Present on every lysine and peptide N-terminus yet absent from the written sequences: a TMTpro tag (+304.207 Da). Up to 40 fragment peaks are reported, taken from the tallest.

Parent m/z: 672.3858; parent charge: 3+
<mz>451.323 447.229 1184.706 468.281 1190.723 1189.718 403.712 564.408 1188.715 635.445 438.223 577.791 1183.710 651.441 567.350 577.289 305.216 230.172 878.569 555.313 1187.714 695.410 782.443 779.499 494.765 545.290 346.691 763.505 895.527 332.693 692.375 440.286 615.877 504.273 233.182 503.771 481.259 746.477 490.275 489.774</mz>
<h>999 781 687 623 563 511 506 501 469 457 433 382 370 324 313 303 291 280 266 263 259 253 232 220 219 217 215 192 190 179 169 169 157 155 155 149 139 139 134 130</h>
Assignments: 451.323 = y1 | 564.408 = y2 | 635.445 = y3 | 763.505 = y4 | 468.281 = b1 | 555.313 = b2 | 692.375 = b3 | 346.691 = b3^2 | 403.712 = b4^2 | 447.229 = b5^2 | 503.771 = b6^2 | 577.289 = b7^2 | 746.477 = y4-17 | 438.223 = b5-18^2 | 494.765 = b6-18^2 | 440.286 = a1 | 305.216 = cleaved tag | 504.273 = b6^2 13C | 577.791 = b7^2 13C
Candidate: YSHNSLM(+15.99)VQAIK (0.99)
Modified residues: oxidation on M7; Mass error: +9.4 ppm; Explained intensity: 53%; Backbone bonds with an ion: 11 of 11; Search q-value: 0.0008; From protein: WD repeat-containing protein 7 (Wdr7, Q920I9); Taxon: Mus musculus; Precursor neutral mass: 2014.136 Da

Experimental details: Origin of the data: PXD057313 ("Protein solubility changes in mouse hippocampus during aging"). Sample: Mus musculus. Experimental condition: run type: fraction series; material: hippocampus; fraction: 11. The proteins were cleaved with trypsin. Instrument: Orbitrap Exploris 480 (fragmentation by HCD).